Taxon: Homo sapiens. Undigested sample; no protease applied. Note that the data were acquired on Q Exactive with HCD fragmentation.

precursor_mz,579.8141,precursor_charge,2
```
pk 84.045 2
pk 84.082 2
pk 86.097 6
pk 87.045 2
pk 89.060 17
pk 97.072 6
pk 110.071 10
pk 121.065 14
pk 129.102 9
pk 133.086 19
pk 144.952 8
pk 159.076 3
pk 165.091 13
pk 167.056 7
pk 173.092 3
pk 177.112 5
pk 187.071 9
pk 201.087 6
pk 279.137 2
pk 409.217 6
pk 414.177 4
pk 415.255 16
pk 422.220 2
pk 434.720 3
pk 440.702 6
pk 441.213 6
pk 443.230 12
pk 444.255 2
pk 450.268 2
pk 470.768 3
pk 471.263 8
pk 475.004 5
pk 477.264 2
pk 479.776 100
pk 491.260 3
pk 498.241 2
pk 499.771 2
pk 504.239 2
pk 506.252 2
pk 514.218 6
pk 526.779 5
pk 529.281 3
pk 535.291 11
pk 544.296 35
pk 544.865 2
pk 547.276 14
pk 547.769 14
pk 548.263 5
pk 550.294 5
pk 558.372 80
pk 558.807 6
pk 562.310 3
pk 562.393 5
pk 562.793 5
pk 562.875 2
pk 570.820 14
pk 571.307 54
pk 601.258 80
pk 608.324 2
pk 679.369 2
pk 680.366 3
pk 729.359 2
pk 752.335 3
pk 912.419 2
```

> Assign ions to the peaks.
* 84.05 = E-H2O immonium
* 84.08 = K-NH3 immonium
* 86.10 = L/I immonium
* 173.09 = a2+
* 201.09 = b2+
* 415.26 = y7++
* 434.72 = b7-NH3++
* 443.23 = b7++
* 470.77 = y8-H2O++
* 471.26 = y8-NH3++
* 479.78 = y8++
* 491.26 = b8-NH3++
* 499.77 = b8++
* 526.78 = b9-NH3++
* 535.29 = b9++
* 544.30 = y9++
* 558.37 = y5+
* 571.31 = precursor-NH3++
* 601.26 = b5+
* 729.36 = b6+

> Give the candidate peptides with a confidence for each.
- AEERDKRLAA [99%]

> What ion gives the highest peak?
At m/z 479.776: y8++, corresponding to the last 8 residues (ERDKRLAA), charge 2+.